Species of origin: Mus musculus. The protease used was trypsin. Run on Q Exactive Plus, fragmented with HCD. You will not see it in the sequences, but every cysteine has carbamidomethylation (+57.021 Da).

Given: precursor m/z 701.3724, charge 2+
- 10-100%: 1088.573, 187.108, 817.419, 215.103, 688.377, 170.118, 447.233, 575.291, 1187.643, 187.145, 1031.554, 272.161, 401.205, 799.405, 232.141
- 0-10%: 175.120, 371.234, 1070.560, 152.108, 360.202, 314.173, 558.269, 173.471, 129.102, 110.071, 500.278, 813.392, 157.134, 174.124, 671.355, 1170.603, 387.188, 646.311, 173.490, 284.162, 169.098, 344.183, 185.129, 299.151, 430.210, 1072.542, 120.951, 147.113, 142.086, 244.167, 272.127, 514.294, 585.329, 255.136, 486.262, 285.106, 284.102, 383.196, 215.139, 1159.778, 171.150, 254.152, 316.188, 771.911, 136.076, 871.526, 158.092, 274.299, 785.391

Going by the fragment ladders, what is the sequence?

The precursor at m/z 701.3724, charge 2+, has a neutral mass of 1400.730 Da.

y ladder (C-terminus first), start = water + proton (19.018):
y1 175.120: +156.102 = R
y2 232.141: +57.021 = G
y3 360.202: +128.061 = Q
y4 447.233: +87.031 = S
y5 575.291: +128.058 = Q
y6 688.377: +113.086 = L/I
y7 817.419: +129.042 = E
y(n) 1031.554: +214.135 = a gap that may be L/I + T (this step gives no order)
y(n) 1088.573: +57.019 = G
y(n) 1187.643: +99.070 = V
Whole peptide (MH+) minus the last y ion: 214.09 = a gap that may be D + V (this step gives no order)

b series from the N-terminal end, starting value H+ (1.007):
b2 215.103: +214.096 = a gap that may be D + V (this step gives no order)
b3 314.173: +99.070 = V
b(n) 585.329: +271.156 = residues not identified by this step
b(n) 1170.603: +585.274 = residues not identified by this step
(MH+ - H2O) less the final b ion: 213.12 = a gap that may be G + R, or N + V (this step gives no order)

These singly charged ions give only part of the sequence: {214.096}VG{214.135}ELQSQGR. Read L as L or I.

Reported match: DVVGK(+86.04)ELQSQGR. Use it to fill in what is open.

DV weighs 214.095, for the gap of 214.096.
K(+86.04) weighs 214.132, for the gap of 214.135.
The whole peptide comes to 1400.726 Da, against 1400.730 measured.

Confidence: 0.90
Annotated peaks: 158.092 y1-17, 175.120 y1, 187.108 a2, 215.103 b2, 232.141 y2, 244.167 int GK(+86.04)-28, 272.161 int GK(+86.04), 314.173 b3, 316.188 int K(+86.04)E-28, 344.183 int K(+86.04)E, 360.202 y3, 383.196 int GK(+86.04)E-18, 401.205 int GK(+86.04)E, 430.210 y4-17, 447.233 y4, 558.269 y5-17, 575.291 y5, 585.329 b5, 671.355 y6-17, 688.377 y6, 799.405 y7-18, 817.419 y7, 1031.554 y8, 1070.560 y9-18, 1088.573 y9, 1170.603 b10, 1187.643 y10